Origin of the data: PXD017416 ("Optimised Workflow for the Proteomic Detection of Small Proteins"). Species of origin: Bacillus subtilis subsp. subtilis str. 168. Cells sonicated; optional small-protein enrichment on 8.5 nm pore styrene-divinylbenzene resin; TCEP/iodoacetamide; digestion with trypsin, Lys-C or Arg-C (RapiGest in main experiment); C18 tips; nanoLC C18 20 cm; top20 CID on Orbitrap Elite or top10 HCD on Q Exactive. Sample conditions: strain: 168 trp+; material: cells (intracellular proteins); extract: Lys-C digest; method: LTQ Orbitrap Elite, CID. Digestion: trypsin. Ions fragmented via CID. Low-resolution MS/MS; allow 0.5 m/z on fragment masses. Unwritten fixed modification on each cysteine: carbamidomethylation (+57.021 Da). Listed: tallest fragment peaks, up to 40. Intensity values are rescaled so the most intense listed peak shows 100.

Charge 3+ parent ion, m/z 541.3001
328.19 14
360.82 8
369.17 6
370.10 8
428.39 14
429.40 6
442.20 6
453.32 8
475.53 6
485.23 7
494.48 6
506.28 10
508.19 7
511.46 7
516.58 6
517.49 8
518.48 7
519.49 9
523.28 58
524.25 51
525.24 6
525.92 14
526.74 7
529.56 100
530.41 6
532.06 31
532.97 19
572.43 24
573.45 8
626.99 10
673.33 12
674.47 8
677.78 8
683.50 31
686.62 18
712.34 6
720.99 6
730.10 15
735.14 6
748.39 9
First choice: YSERVLNSTGALALK
Posterior probability: 0.90
Mods: none | Elemental formula: C71H120N20O23 | Precursor error: -3.1 ppm | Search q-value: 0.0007 | Source protein: Dihydrolipoyl dehydrogenase (pdhD, P21880) | Protein's organism: Bacillus subtilis | Observed mass: 1620.878 Da | Residues the ladder does not order: E3-V5, N7-S8, G10-K15
Peak assignments:
y10^2	494.48
b9^2	525.92
y6	572.43
y6 13C	573.45
y7	673.33
y13^2	686.62
y14^2	730.10
b6	748.39